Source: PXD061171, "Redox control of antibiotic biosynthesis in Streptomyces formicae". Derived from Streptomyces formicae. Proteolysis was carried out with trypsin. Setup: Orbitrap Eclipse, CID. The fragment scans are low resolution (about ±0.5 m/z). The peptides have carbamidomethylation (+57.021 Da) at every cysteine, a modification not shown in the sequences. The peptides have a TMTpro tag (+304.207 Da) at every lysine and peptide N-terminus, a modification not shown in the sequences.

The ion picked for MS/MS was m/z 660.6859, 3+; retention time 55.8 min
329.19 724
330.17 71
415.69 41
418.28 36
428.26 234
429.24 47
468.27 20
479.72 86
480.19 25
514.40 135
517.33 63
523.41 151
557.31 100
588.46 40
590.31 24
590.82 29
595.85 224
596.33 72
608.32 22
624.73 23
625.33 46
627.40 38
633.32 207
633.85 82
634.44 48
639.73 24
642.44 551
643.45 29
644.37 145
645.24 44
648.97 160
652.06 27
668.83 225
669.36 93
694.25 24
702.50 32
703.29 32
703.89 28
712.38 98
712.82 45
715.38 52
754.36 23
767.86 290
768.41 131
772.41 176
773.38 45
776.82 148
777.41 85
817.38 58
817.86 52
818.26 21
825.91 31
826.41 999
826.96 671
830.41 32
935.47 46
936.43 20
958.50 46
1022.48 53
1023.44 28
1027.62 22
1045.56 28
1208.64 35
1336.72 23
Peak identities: 329.19 y3 | 428.26 y4 | 557.31 y5 | 644.37 y6 | 715.38 y7 | 772.41 y8 | 935.47 y9 | 468.27 y9^2 | 1022.48 y10 | 639.73 y12^2 | 418.28 b1 | 517.33 b2 | 588.46 b3 | 702.50 b4 | 830.41 b5 | 958.50 b6 | 479.72 b6^2 | 1045.56 b7 | 523.41 b7^2 | 1208.64 b8 | 633.32 b9^2 | 1336.72 b10 | 668.83 b10^2 | 712.38 b11^2 | 776.82 b12^2 | 826.41 b13^2 | 627.40 y6-NH3 | 754.36 y8-H2O | 1027.62 b7-H2O | 595.85 b8-H2O^2 | 767.86 b12-H2O^2 | 817.38 b13-H2O^2 | 429.24 y4+i | 645.24 y6+i | 773.38 y8+i | 936.43 y9+i | 1023.44 y10+i
Ranking:
- IVANQQSYGASEVPGR, confident
Mods: only the fixed ones
Elemental formula: C79[13C]7H139N23[15N]2O28
Error: -1.9 ppm
Residues whose order the peaks leave open: P14-R16